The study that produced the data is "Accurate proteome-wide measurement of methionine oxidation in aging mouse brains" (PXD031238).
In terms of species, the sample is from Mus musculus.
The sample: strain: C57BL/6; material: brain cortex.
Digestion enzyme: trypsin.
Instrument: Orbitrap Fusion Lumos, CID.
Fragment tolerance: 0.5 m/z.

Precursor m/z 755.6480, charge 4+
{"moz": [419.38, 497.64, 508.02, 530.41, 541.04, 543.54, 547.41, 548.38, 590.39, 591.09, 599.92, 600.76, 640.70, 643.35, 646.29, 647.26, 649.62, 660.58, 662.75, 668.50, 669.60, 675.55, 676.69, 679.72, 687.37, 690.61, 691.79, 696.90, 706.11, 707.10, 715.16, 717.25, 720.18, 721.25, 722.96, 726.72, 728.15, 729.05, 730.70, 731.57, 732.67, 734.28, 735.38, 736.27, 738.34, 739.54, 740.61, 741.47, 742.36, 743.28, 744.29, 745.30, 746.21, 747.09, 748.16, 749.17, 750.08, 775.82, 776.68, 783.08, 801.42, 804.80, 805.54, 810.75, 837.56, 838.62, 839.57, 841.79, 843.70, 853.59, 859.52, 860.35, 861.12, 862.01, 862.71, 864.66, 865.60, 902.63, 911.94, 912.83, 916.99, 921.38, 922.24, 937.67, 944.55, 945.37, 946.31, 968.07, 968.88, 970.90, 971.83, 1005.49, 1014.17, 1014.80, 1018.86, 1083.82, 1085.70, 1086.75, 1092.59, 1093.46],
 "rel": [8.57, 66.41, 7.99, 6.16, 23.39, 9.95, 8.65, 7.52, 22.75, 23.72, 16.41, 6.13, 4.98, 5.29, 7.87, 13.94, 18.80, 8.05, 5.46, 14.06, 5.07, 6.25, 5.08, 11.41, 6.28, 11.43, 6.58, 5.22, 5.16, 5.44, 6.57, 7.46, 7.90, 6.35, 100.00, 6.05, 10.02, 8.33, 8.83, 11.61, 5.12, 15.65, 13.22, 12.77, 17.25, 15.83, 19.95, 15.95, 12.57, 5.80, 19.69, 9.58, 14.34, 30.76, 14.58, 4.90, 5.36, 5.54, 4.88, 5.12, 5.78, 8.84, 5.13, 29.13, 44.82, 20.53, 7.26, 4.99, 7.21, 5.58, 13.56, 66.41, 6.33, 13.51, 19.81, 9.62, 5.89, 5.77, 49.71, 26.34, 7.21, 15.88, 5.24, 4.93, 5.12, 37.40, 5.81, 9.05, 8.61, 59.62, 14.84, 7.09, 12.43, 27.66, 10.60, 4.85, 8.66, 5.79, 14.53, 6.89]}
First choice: TPESFLGPNAALVDLDSLVSRPGPTPPGSK
Assignment confidence: 99%
Modifications: none
Chemical formula: C134H215N35O44
Calculated monoisotopic mass: 3018.5662 Da
Intensity explained: 23%
Bonds covered: 10 of 29
Source protein: Epsin-1 (Epn1, Q80VP1)
Protein's organism: Mus musculus
Neutral mass: 3018.563 Da
Order not shown by the fragments: T1-L6, G7-A11, V13-D14, L15-S17, G23-K30
Peak labels:
mz,ion
740.61,y8
837.56,y9 +P
497.64,y10(2+) +R
804.80,y16(2+)
911.94,y18(2+) +VD
675.55,b6
1085.70,b11
864.66,b17(2+)
921.38,b18(2+) +L
970.90,b19(2+) +V
1014.17,b20(2+) +S
838.62,y9 M+1
1086.75,b11 M+1